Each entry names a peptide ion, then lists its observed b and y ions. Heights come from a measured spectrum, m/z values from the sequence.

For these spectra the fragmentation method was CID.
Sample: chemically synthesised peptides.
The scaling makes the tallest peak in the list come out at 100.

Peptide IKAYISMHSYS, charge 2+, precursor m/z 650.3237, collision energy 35
242.19	15	b2
269.11	6	y2
295.19	2	b5^2
313.22	7	b3
356.15	4	y3
404.23	1	b7^2
412.68	2	y7^2
472.75	6	b8^2
476.29	14	b4
493.20	14	y4
494.22	7	y8^2
516.27	12	b9^2
529.73	3	y9^2
589.37	94	b5
593.78	27	y10^2
597.80	100	b10^2
624.24	16	y5
676.40	5	b6
711.28	53	y6
807.44	12	b7
824.36	29	y7
944.50	23	b8
987.42	20	y8
1031.53	15	b9
1058.46	82	y9
1194.60	2	b10

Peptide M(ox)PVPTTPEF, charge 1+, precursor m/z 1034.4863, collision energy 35
344.16	6	b3
392.18	18	y3
493.23	5	y4
542.26	4	b5
643.31	31	b6
691.33	100	y6
790.40	15	y7
869.41	8	b8
887.45	2	y8

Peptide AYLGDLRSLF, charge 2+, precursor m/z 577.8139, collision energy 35
166.09	5	y1
235.11	35	b2
279.17	2	y2
348.19	28	b3
366.20	6	y3
375.71	2	y6^2
395.22	1	b7^2
404.22	2	y7^2
405.21	8	b4
438.73	8	b8^2
460.76	92	y8^2
495.27	100	b9^2
520.24	38	b5
522.30	42	y4
542.30	33	y9^2
633.32	9	b6
635.39	22	y5
750.41	28	y6
789.43	16	b7
807.44	92	y7
876.46	12	b8
920.52	63	y8
989.54	73	b9

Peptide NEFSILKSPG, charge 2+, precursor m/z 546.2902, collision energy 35
173.09	30	y2
244.09	23	b2
260.12	34	y3
388.22	42	y4
391.16	38	b3
416.73	2	b7^2
424.75	4	y8^2
460.25	13	b8^2
478.19	22	b4
489.27	4	y9^2
501.30	68	y5
508.77	10	b9^2
591.28	12	b5
614.39	20	y6
701.42	51	y7
704.36	34	b6
832.46	38	b7
848.49	62	y8
919.49	100	b8

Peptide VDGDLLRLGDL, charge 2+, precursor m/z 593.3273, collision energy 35
215.10	15	b2
247.13	13	y2
272.12	3	b3
287.17	1	y5^2
304.15	7	y3
343.71	2	y6^2
385.21	3	b7^2
387.15	14	b4
400.26	3	y7^2
417.23	37	y4
441.76	4	b8^2
457.77	4	y8^2
470.27	11	b9^2
486.28	14	y9^2
500.24	22	b5
527.78	100	b10^2
543.79	13	y10^2
573.34	85	y5
613.32	27	b6
686.42	84	y6
769.42	72	b7
799.50	31	y7
882.50	32	b8
914.53	7	y8
939.53	24	b9
971.55	52	y9
1054.55	17	b10
1086.58	13	y10

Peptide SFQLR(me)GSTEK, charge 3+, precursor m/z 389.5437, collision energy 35
235.11	12	b2
323.69	3	b5^2
346.19	4	y6^2
363.17	2	b3
402.73	15	y7^2
466.76	100	y8^2
521.26	2	y5
540.30	6	y9^2

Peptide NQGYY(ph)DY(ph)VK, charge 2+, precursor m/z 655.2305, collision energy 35
243.11	20	b2
246.18	4	y2
300.13	7	b3
302.62	1	y4^2
463.19	12	b4
489.21	9	y3
505.67	8	y6^2
534.18	7	y7^2
598.21	30	y8^2
604.24	24	y4
821.25	4	b6
847.27	57	y5
1010.33	15	y6
1064.28	2	b7
1067.35	100	y7
1163.35	12	b8

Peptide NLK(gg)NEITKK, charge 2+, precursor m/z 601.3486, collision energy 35
228.13	4	b2
245.17	2	y4^2
275.21	7	y2
357.18	7	b5^2
376.26	22	y3
413.72	1	b6^2
464.25	7	b7^2
470.27	42	b3
487.79	48	y7^2
489.34	21	y4
528.30	8	b8^2
544.33	100	y8^2
584.32	28	b4
618.38	6	y5
713.36	11	b5
732.43	52	y6
826.44	23	b6
927.49	17	b7
974.56	25	y7
1055.58	16	b8
1087.65	2	y8

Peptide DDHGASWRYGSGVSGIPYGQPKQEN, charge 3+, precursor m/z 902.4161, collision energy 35
368.12	4	b3
372.19	2	y6^2
390.16	1	y3
425.14	3	b4
463.20	1	b8^2
496.18	4	b5
518.26	2	y4
530.76	15	y9^2
544.73	2	b9^2
573.24	2	b10^2
583.21	2	b6
587.30	3	y10^2
615.31	24	y5
616.76	9	b11^2
645.27	9	b12^2
659.33	3	y12^2
694.80	18	b13^2
708.86	11	y13^2
737.37	5	y14^2
738.32	10	b14^2
743.37	3	y6
766.83	52	b15^2
769.29	5	b7
780.89	4	y15^2
800.39	18	y7
809.40	38	y16^2
823.37	81	b16^2
871.90	15	b17^2
890.93	12	y17^2
925.39	3	b8
953.43	10	b18^2
963.45	5	y8
968.98	6	y18^2
981.94	4	b19^2
1045.97	37	b20^2
1060.51	100	y9
1062.02	40	y19^2
1088.45	4	b9
1094.50	3	b21^2
1105.53	11	y20^2
1141.05	3	y21^2
1158.54	6	b22^2
1169.56	17	y22^2
1173.59	5	y10
1222.57	4	b23^2
1230.61	6	y11
1232.51	2	b11
1238.09	2	y23^2
1287.09	3	b24^2
1289.53	2	b12
1295.61	1	y24^2
1317.64	7	y12
1388.60	3	b13
1416.71	1	y13
1532.65	2	b15
1645.74	10	b16

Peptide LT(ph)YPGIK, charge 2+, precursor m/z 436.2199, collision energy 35
147.11	6	y1
260.20	2	y2
289.17	1	y5^2
295.11	28	b2
317.22	6	y3
379.68	6	y6^2
414.27	83	y4
458.17	3	b3
577.33	100	y5
612.24	1	b5
725.33	3	b6
758.35	24	y6

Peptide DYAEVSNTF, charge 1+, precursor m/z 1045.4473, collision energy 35
350.13	2	b3
468.21	2	y4
479.18	9	b4
567.28	6	y5
578.25	32	b5
665.28	14	b6
696.32	5	y6
767.36	5	y7
779.32	10	b7
880.37	100	b8